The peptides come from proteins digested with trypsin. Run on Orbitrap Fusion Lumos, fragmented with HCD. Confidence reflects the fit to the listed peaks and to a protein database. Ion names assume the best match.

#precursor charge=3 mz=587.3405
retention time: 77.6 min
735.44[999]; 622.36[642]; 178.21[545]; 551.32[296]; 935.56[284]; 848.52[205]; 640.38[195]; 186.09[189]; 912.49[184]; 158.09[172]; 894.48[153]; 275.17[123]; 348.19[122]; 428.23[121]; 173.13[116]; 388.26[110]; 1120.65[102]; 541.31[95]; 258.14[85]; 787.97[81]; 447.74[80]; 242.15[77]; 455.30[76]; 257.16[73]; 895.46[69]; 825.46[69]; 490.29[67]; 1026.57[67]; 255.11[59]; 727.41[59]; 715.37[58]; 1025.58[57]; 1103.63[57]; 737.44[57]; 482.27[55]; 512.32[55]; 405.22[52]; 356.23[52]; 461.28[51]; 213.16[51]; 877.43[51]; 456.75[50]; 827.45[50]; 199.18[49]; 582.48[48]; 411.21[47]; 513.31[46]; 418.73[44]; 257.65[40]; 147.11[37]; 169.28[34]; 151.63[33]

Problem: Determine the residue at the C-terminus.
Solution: K, lysine.

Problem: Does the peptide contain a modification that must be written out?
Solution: Yes; a diglycine remnant of ubiquitin on K3.

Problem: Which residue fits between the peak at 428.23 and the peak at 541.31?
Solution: The two peaks differ by 113.08; this matches leucine or isoleucine (L/I), residue mass 113.08.

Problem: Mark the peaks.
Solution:
- y_1+, 147.11
- y_2+, 275.17
- y_3+, 388.26
- y_4+, 551.32
- y_5+, 622.36
- y_6+, 735.44
- y_7+, 848.52
- y_8+, 935.56
- y_10+, 1120.65
- y_13++, 787.97
- b_2+, 186.09
- b_3+, 428.23
- b_4+, 541.31
- b_5+, 640.38
- b_7+, 825.46
- b_8+, 912.49
- b_8++, 456.75
- b_9+, 1025.58
- y_2-H2O+, 257.16
- y_2-NH3+, 258.14
- y_10-NH3+, 1103.63
- b_3-NH3+, 411.21
- b_8-H2O+, 894.48
- b_8-NH3+, 895.46
- b_8-H2O++, 447.74
- a_2+, 158.09
- a_4+, 513.31
- int(LV), 213.16
- int(LQ), 242.15
- int(IAY), 348.19
- int(K(gg)L), 356.23
- int(YLQ), 405.22
- int(K(gg)LV), 455.30
- int(IIAY), 461.28
- int(K(gg)LVG), 512.32

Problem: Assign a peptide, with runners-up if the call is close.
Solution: NAK(gg)LVGQSIIAYLQK 99%

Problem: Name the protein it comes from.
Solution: Coatomer subunit alpha (COPA, P53621), residues 617 to 631.

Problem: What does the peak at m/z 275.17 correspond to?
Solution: The signal at m/z 275.17 corresponds to y_2+, namely the last 2 residues (QK), charge 1+.

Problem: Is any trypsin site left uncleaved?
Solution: Count: 0.

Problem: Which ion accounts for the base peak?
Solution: m/z: 735.44 | Ion: y_6+ | Description: the last 6 residues (IAYLQK), charge 1+